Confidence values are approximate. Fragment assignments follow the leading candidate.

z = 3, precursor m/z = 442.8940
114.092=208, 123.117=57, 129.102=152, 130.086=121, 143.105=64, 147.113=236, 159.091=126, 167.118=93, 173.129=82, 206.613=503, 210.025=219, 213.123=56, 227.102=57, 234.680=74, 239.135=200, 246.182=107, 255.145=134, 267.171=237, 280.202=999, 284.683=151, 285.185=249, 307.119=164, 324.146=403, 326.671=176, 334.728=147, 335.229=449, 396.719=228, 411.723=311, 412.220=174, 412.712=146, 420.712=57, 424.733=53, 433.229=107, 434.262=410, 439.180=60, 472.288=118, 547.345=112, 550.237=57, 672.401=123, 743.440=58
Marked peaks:
129.102 → y1-H2O
130.086 → y1-NH3
147.113 → y1
159.091 → imm(W)
246.182 → y2
324.146 → b2
434.262 → y4
547.345 → y5
550.237 → b4
Call: WHPEETLSTVK (firm, 99%)
Molecular formula: C60H91N15O19; Precursor error: -1.1 ppm; From protein: Glutamate dehydrogenase (gdhA, P80319); Residues: 74-84; Taxon: Pyrococcus furiosus; Measured neutral mass: 1325.660 Da; Residues the ladder does not order: W1-H2, P3-E4, E5-T6, S8-T9

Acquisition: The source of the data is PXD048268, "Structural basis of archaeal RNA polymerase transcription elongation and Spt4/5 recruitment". Sample from Pyrococcus furiosus. Sample details: strain: HisOnly; material: His-tag affinity eluate from cell lysate; genotype: plasmid expressing 6xHis-tag only; treatment: pulldown bait: His-tag only (control); time: 12 hours growth; medium: half-strength SME with yeast extract, peptone, pyruvate; setting: 95 °C, anaerobic. Proteins were subjected to digestion with trypsin. Data were collected on Q Exactive HF.